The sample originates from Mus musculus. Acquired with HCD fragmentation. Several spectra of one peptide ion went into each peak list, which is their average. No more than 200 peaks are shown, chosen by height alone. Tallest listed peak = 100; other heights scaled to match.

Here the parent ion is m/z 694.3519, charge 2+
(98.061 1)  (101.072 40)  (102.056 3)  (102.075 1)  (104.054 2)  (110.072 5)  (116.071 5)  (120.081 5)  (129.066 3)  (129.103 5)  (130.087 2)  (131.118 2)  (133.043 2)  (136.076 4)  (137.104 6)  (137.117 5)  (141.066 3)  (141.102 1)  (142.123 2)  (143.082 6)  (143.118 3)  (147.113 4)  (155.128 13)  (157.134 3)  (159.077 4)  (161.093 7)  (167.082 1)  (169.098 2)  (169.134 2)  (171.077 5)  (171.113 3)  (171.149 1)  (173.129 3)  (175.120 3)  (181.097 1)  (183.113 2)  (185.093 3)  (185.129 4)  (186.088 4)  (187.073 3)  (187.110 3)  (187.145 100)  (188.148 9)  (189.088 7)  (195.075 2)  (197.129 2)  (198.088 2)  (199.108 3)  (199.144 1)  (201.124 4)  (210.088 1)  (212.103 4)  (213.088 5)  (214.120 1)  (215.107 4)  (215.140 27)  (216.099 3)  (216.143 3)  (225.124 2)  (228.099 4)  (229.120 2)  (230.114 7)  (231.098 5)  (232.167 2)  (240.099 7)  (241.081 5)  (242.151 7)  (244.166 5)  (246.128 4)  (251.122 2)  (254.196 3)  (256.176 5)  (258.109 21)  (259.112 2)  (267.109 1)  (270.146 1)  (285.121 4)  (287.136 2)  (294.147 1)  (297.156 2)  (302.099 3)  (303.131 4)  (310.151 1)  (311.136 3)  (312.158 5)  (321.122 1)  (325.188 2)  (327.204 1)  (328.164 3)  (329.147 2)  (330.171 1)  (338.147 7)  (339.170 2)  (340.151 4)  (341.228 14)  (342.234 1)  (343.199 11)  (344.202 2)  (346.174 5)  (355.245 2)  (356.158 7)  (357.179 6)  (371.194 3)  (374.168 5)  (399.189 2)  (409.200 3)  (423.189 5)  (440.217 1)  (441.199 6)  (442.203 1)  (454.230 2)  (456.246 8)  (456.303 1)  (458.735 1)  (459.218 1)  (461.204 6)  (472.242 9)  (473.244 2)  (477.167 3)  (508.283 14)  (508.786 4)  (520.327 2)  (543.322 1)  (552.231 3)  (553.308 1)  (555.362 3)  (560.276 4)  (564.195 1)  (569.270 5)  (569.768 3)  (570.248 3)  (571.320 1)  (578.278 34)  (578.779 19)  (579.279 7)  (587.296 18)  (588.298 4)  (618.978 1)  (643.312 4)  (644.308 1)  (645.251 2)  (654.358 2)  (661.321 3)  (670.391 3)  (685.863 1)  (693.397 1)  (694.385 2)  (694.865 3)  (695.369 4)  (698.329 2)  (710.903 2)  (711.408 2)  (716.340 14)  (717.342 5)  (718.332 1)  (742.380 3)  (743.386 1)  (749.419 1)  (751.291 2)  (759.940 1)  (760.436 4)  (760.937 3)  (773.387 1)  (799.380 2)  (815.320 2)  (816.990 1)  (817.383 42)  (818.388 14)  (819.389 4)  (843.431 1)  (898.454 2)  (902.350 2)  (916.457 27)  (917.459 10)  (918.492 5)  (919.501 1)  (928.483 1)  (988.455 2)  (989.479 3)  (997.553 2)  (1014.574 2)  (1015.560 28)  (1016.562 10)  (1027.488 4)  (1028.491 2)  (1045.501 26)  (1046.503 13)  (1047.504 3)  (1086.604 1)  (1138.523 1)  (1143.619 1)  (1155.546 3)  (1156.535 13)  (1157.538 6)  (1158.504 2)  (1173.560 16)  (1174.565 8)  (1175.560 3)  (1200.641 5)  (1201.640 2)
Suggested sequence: TLEQVTAHFEGR (90%); alternatively TLQEVTAHFEGR (10%)
PTMs: none
Formula: C60H94N18O20
Calculated mass: 1386.6892 Da
Species: Mus musculus
Residues whose order the peaks leave open: T1-L2, E3-Q4, A7-F9
Peak annotations, assuming the first:
mz,ion
175.120,y1
716.340,y6
817.383,y7
409.200,y7 2+
916.457,y8
458.735,y8 2+
1173.560,y10
587.296,y10 2+
215.140,b2
472.242,b4
571.320,b5
1027.488,b9
1156.535,b10
215.107,y2-NH3
698.329,y6-H2O
799.380,y7-H2O
898.454,y8-H2O
1155.546,y10-H2O
578.278,y10-H2O 2+
197.129,b2-H2O
454.230,b4-H2O
553.308,b5-H2O
654.358,b6-H2O
1138.523,b10-H2O
570.248,b10-NH3 2+
187.145,a2
685.863,prec-NH3 2+
159.077,int. EG-CO
173.129,int. VT-CO
183.113,int. VT-H2O
187.073,int. EG
201.124,int. VT
230.114,int. EQ-CO
240.099,int. EQ-H2O
258.109,int. EQ
310.151,int. TAH
339.170,int. EQV-H2O
357.179,int. EQV
371.194,int. LEQ
101.072,imm(Q)
102.056,imm(E)
110.072,imm(H)
120.081,imm(F)
102.075,imm(Q) M+1
188.148,a2 M+1
216.143,b2 M+1
259.112,int. EQ M+1
473.244,b4 M+1
578.779,y10-H2O 2+ M+1
579.279,y10-H2O 2+ M+2
717.342,y6 M+1
818.388,y7 M+1
819.389,y7 M+2
917.459,y8 M+1
1028.491,b9 M+1
1157.538,b10 M+1
1174.565,y10 M+1
1175.560,y10 M+2